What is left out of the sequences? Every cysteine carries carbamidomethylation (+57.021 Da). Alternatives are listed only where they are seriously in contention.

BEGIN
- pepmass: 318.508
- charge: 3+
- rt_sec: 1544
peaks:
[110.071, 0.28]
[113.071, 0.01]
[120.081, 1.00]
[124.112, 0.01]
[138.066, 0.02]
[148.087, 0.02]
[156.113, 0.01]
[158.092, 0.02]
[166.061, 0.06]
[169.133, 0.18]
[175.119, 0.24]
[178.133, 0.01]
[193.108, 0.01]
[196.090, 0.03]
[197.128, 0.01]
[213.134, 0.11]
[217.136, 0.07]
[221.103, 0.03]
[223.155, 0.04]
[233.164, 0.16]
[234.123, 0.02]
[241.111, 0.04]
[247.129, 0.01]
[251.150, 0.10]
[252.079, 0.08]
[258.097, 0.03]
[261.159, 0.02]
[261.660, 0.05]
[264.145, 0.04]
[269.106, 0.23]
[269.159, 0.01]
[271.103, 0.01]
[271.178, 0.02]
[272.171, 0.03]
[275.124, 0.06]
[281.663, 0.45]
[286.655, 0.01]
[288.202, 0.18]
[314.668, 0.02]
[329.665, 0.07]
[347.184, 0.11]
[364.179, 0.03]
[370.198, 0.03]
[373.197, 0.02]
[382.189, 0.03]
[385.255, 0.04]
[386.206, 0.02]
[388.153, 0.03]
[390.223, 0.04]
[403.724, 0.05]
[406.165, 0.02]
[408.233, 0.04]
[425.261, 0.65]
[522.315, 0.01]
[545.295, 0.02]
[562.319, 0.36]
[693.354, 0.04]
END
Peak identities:
120.081 → imm(F)
425.261 → y3
281.663 → y4++
562.319 → y4
110.071 → imm(H)
175.119 → y1
269.106 → MH internal
288.202 → y2
233.164 → a2
347.184 → y5++
213.134 → y3++
251.150 → HL internal
275.124 → HH internal
403.724 → y6++
408.233 → y3-NH3
241.111 → MH-CO internal
693.354 → y5
223.155 → HL-CO internal
382.189 → LMH internal
545.295 → y4-NH3
158.092 → y1-NH3
261.159 → b2
271.178 → y2-NH3
406.165 → MHH internal
247.129 → HH-CO internal
Candidate: FLMHHLR (0.99)
Elemental formula: C44H68N14O8S; Bonds covered: 6 of 6

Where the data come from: Biological source: Homo sapiens. The method of fragmentation was HCD.